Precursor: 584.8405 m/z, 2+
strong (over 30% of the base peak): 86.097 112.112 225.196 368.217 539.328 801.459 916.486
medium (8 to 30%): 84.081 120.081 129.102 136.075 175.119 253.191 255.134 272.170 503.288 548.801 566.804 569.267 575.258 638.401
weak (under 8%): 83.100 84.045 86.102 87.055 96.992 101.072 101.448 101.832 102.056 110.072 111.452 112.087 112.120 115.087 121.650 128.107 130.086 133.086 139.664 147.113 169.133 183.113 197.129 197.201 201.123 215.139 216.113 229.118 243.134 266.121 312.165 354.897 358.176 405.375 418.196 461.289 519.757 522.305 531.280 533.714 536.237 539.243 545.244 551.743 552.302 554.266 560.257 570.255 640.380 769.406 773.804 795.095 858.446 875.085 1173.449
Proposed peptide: [Delta:H(2)C(2)]-LLDYVPIGPR (90%)
Calculated monoisotopic mass: 1167.6652 Da; Mass error: +1.1 ppm; Backbone bonds with an ion: 6 of 9; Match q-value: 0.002; Species: Mus musculus; Measured neutral mass: 1167.666 Da; Order taken from the database: L1-L2, P6-G8
Peak annotations: 175.119 -> y1 | 272.170 -> y2 | 539.328 -> y5 | 638.401 -> y6 | 801.459 -> y7 | 916.486 -> y8 | 253.191 -> b2 | 368.217 -> b3 | 531.280 -> b4 | 312.165 -> y3-NH3 | 522.305 -> y5-NH3 | 112.112 -> a1 | 225.196 -> a2 | 503.288 -> a4 | 169.133 -> int(VP-CO) | 197.129 -> int(VP) | 201.123 -> int(LD-CO) | 229.118 -> int(LD) | 86.097 -> imm. L/I | 112.087 -> imm. R-NH3 | 136.075 -> imm. Y

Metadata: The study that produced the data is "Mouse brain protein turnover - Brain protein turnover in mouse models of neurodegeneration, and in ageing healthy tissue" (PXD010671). Species of origin: Mus musculus. Sample details: medium: heavy lysine (13C6-lysine) diet. Cleaved with trypsin. MS instrument: Q Exactive | fragmentation: HCD.